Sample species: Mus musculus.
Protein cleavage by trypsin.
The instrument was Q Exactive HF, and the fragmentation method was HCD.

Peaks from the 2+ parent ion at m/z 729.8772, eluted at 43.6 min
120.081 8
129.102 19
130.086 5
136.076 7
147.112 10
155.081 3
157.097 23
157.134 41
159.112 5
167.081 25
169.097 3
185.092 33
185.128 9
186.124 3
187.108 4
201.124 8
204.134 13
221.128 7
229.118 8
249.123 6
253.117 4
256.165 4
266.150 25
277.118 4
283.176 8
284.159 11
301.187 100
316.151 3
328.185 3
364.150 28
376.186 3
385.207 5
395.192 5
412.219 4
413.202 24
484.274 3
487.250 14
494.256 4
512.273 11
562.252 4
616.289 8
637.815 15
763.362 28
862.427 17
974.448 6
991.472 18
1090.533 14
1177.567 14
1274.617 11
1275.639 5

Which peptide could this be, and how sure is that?
AIPSVEVFEGEPGK
P(correct): 99%
Competing matches: none

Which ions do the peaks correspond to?
| m/z | ion |
|---|---|
| 120.08 | Imm-F |
| 129.10 | y1-H2O |
| 130.09 | y1-NH3 |
| 147.11 | y1 |
| 155.08 | PG internal |
| 157.10 | PS-CO internal |
| 157.13 | a2 |
| 167.08 | PS-H2O internal |
| 185.09 | PS internal |
| 185.13 | b2 |
| 186.12 | y2-H2O |
| 187.11 | y2-NH3 |
| 201.12 | VE-CO internal |
| 204.13 | y2 |
| 229.12 | VE internal |
| 249.12 | FE-CO internal |
| 277.12 | FE internal |
| 283.18 | y3-H2O |
| 284.16 | y3-NH3 |
| 301.19 | y3 |
| 316.15 | SVE internal |
| 328.19 | VEV internal |
| 376.19 | EVF internal |
| 412.22 | y4-H2O |
| 413.20 | y4-NH3 |
| 487.25 | y5 |
| 512.27 | PSVEV internal |
| 616.29 | y6 |
| 637.82 | y12²⁺ |
| 763.36 | y7 |
| 862.43 | y8 |
| 974.45 | y9-NH3 |
| 991.47 | y9 |
| 1090.53 | y10 |
| 1177.57 | y11 |
| 1274.62 | y12 |

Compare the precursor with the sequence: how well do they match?
-0.2 ppm, based on a calculated m/z of 729.8774.

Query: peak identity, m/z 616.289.
For m/z 616.289, the assignment is y6: the last 6 residues (EGEPGK), charge 1+.

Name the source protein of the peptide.
Peroxiredoxin-5, mitochondrial (Prdx5, P99029), residues 57 to 70.